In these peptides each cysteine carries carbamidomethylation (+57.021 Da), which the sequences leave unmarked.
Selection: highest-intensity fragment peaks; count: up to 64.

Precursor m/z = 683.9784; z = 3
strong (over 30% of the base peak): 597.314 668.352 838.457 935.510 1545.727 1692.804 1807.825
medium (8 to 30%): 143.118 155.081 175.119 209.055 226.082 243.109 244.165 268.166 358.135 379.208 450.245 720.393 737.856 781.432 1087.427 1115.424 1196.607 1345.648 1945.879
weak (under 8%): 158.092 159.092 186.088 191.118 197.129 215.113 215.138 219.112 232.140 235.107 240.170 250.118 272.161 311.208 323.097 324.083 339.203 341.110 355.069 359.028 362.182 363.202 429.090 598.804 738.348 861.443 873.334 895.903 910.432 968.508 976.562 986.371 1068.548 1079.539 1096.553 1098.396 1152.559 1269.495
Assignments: 175.119 y1 +R, 232.140 y2 +G, 379.208 y3 +F, 450.245 y4 +A, 597.314 y5 +F, 668.352 y6 +A, 781.432 y7 +L, 838.457 y8 +G, 935.510 y9 +P, 737.856 y14++, 1545.727 y15 +A, 1692.804 y16 +F, 1807.825 y17 +D, 243.109 b2 +NQ, 358.135 b3 +D, 1115.424 b10, 1269.495 b12 +PG, 158.092 y1-NH3, 362.182 y3-NH3, 895.903 y17-NH3++, 226.082 b2-NH3, 341.110 b3-NH3, 1098.396 b10-NH3, 215.113 a2, 1087.427 a10, 155.081 int. PG, 191.118 int. FA-CO, 219.112 int. FA, 268.166 int. PGL, 339.203 int. PGLA
Rank 1: NQDFAEATSEPGLAFAFGR with a sodium ion in place of a proton (+21.982 Da) (unlocalised)
Conf.: probable, 90%
Measured neutral mass: 2048.913 Da

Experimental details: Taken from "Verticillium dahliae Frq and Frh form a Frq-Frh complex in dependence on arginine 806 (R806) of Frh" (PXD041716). Species sampled: Verticillium dahliae JR2. The protease here was trypsin. Measurements were performed with Q Exactive HF as the instrument. Where isotope peaks gave a fragment's charge, it was converted to its singly charged m/z.